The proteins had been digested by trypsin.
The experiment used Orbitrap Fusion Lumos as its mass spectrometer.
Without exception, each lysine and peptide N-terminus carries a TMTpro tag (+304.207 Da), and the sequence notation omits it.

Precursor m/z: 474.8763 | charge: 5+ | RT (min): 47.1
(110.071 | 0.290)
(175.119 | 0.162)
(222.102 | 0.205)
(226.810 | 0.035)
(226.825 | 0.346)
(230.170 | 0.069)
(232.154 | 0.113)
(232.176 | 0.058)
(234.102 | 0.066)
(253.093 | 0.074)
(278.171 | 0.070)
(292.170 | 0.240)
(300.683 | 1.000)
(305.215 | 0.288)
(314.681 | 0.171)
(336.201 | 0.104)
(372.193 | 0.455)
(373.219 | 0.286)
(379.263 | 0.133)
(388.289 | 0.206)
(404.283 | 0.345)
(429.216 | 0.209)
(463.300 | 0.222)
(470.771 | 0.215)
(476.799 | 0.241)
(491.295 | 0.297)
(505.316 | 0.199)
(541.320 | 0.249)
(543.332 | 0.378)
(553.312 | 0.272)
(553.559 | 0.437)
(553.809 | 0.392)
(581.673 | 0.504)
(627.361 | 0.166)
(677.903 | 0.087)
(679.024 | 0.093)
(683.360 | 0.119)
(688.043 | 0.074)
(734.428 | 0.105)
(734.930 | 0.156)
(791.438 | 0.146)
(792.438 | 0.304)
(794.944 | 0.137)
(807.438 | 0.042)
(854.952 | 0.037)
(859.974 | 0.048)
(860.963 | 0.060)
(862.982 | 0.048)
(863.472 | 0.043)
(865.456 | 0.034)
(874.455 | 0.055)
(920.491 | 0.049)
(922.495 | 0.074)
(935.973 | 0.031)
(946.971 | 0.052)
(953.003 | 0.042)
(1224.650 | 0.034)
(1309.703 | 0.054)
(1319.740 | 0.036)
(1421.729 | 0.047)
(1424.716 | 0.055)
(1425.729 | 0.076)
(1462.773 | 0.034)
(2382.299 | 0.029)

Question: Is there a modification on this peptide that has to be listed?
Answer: No, there is none to report.

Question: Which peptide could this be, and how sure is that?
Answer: WHDNKEFKPTR (0.99)

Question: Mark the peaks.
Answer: 110.07 imm. H, 175.12 y1, 305.22 tag ion, 314.68 b2²⁺, 372.19 b3²⁺, 373.22 y3, 429.22 b4²⁺, 463.30 a1, 476.80 y5²⁺, 491.30 b1, 505.32 y7³⁺, 541.32 y6²⁺, 543.33 y8³⁺, 581.67 y9³⁺, 627.36 y10³⁺